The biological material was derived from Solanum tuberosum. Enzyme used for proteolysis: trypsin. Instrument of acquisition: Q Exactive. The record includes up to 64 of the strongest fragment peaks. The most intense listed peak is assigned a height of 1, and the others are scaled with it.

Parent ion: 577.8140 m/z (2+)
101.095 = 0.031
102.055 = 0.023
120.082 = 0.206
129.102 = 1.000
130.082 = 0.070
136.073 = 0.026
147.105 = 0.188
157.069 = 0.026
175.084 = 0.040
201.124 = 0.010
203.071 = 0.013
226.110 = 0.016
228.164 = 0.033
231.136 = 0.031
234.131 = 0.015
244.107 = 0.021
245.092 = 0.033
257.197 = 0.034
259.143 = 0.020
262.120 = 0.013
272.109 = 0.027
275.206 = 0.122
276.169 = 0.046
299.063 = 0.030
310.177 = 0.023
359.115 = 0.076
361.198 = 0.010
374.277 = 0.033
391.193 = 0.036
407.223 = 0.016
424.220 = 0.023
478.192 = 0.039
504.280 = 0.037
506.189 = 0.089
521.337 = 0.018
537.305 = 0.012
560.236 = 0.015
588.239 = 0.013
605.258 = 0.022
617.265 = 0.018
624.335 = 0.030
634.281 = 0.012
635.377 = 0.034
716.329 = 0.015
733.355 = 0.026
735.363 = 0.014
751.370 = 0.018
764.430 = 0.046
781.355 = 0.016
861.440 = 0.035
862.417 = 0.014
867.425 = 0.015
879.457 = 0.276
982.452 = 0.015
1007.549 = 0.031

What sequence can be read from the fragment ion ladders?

The precursor ion (m/z 577.8140, charge 2+) has a neutral mass of 1153.613 Da.

y ions read from the C-terminal end; the starting point is water plus a proton (19.018):
y2 275.206: +256.188 = possibly K + K
y3 374.277: +99.071 = V
y4 521.337: +147.060 = F
y5 635.377: +114.040 = N
y6 764.430: +129.053 = E
y7 879.457: +115.027 = D
y8 1007.549: +128.092 = K
Interval from the last y ion to the full peptide (MH+): 147.07 = F

For the b series, read from the N-terminus and start from a proton (1.007):
b2 276.169: +275.162 = perhaps F + K (order unknown)
b3 391.193: +115.024 = D
b5 634.281: +243.088 = perhaps D + Q, or E + N, or G + W (order unknown)
b6 781.355: +147.074 = F
Remainder from the last b ion to MH+ minus water: 355.26 = a stretch that the mass alone does not identify

Putting the steps together: FKDENFV(256.188 Da). This is not a full sequence.

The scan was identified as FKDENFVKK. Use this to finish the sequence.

Gap 256.188 -> KK (256.190)
Its calculated mass is 1153.613 Da, and the precursor gives 1153.613.

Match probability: 0.99
Ions assigned:
  102.055 immonium E
  120.082 immonium F
  129.102 y1-18
  257.197 y2-18
  259.143 b2-17
  275.206 y2
  276.169 b2
  374.277 y3
  391.193 b3
  504.280 y8^2+
  506.189 int DENF
  521.337 y4
  617.265 b5-17
  634.281 b5
  635.377 y5
  764.430 y6
  781.355 b6
  861.440 y7-18
  862.417 b7-18
  879.457 y7
  1007.549 y8